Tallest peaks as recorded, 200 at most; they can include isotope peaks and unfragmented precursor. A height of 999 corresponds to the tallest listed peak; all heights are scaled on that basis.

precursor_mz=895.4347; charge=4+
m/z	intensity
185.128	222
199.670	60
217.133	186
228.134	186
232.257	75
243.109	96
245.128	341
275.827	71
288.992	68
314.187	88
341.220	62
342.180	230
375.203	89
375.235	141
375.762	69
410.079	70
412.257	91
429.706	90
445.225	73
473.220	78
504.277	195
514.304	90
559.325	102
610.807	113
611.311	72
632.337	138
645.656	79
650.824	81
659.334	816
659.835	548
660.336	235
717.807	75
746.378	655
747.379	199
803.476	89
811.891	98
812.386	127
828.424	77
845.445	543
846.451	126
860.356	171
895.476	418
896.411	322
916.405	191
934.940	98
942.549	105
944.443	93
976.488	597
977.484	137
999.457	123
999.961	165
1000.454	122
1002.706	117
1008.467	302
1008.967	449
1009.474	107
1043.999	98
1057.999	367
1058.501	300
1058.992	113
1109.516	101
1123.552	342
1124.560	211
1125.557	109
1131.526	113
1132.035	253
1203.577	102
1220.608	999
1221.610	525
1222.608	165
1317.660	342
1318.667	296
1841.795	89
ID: ALINFMLDTHSANHGYTEVFPPFMVNQESLR, firm, 99%
Mass error: -0.7 ppm
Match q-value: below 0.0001
Protein match: Serine--tRNA ligase (serS, Q8KES6)
Position in protein: 180-210
Taxon: Chlorobaculum tepidum
Peak labels:
y3 375.24
y4 504.28
y5 632.34
y6 746.38
y7 845.45
y8 976.49
y9 1123.55
y10 1220.61
y10++ 610.81
y11 1317.66
y11++ 659.33
b2 185.13
b4 412.26
b5 559.33
b15++ 811.89
b18++ 1008.47
b19++ 1058.00
b20++ 1131.53
y7-NH3 828.42
y10-NH3 1203.58
y11-NH3++ 650.82
b17-H2O++ 934.94
b18-H2O++ 999.46
b18-NH3++ 999.96
int FP-CO 217.13
int IN 228.13
int NQ 243.11
int FP 245.13
int LIN 341.22
int FPP 342.18
int INF 375.20
int PPFM 473.22
y10++ isotope 611.31
y11++ isotope 659.84
y11++ 2nd isotope 660.34
y6 isotope 747.38
b15++ isotope 812.39
y7 isotope 846.45
y8 isotope 977.48
b18-NH3++ isotope 1000.45
b18++ isotope 1008.97
b18++ 2nd isotope 1009.47
b19++ isotope 1058.50
y9 isotope 1124.56
y9 2nd isotope 1125.56
b20++ isotope 1132.04
y10 isotope 1221.61
y10 2nd isotope 1222.61
y11 isotope 1318.67

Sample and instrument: The material is from Chlorobaculum tepidum TLS. Experimental condition: material: whole cell lysate; time: 40 hours post incubation. Peptides were generated by digestion with trypsin. Peptides were fragmented with HCD.